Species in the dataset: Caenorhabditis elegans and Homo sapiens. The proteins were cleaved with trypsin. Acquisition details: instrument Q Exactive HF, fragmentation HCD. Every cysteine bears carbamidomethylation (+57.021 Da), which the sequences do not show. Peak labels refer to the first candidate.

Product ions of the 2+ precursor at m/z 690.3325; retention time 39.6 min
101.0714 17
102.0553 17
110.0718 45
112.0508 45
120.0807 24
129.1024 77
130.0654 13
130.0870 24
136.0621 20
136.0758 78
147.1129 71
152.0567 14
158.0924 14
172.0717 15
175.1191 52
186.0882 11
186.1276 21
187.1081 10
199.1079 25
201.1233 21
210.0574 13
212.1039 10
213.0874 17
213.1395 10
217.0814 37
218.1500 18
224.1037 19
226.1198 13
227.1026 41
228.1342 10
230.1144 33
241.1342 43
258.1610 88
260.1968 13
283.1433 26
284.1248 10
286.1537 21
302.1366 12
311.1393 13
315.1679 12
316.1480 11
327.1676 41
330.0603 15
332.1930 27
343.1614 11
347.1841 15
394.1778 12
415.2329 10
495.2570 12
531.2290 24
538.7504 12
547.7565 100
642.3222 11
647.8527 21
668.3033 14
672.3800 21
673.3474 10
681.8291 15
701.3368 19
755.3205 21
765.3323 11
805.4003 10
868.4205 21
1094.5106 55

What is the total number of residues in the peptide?
The peptide has 11 residues.

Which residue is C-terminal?
Lysine (K).

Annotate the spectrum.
[(147.1129, "y1 +K"), (394.1778, "y3 +CS"), (531.2290, "y4 +H"), (668.3033, "y5 +H"), (755.3205, "y6 +S"), (868.4205, "y7 +I"), (1094.5106, "y9 +PE"), (547.7565, "y9 2+"), (286.1537, "b2 +WV"), (129.1024, "y1-H2O"), (130.0870, "y1-NH3"), (538.7504, "y9-H2O 2+"), (258.1610, "a2"), (681.8291, "precursor-NH3 2+"), (701.3368, "internal-PEISHH"), (102.0553, "Imm-E"), (110.0718, "Imm-H")]

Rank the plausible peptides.
WVPEISHHCSK
Confidence: near certain

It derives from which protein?
Cell division control protein 42 homolog (cdc-42, Q05062, Caenorhabditis elegans), residues 97 to 107.